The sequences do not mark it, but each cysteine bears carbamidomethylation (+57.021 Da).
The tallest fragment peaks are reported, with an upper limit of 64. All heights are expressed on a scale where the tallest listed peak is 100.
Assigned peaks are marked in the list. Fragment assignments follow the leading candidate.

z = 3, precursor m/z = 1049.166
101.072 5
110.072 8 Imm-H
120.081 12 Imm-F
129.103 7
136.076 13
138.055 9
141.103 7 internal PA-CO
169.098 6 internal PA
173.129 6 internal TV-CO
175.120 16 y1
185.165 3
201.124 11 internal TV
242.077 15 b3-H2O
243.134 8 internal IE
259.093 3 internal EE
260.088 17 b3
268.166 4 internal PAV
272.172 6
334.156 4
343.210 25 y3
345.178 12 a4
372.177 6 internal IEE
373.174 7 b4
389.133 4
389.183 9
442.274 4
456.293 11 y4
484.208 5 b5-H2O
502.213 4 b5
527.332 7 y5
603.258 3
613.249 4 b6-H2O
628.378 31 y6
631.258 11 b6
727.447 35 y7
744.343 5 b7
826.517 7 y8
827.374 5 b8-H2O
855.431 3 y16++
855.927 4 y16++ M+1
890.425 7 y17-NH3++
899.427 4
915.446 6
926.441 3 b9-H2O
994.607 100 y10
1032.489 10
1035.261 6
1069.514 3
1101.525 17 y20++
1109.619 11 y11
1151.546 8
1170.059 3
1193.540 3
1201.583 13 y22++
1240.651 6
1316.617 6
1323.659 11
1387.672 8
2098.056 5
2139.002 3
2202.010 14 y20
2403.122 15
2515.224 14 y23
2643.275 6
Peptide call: GSDIEELTVFEESHNAM[Oxidation]MDPAVVTALPAR [toss-up, 50%] or GSDIEELTVFEESHNAMM[Oxidation]DPAVVTALPAR [toss-up, 45%]
The site of the modification is ambiguous.
Neutral mass: 3144.476 Da

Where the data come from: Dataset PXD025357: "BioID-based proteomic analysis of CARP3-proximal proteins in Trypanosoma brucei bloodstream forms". Source species: Trypanosoma brucei. Experimental condition: material: cells; time: bloodstream form. Proteins were subjected to digestion with trypsin. The experiment used Q Exactive as its mass spectrometer. Fragments with a clear isotope pattern were recalculated as singly charged ions.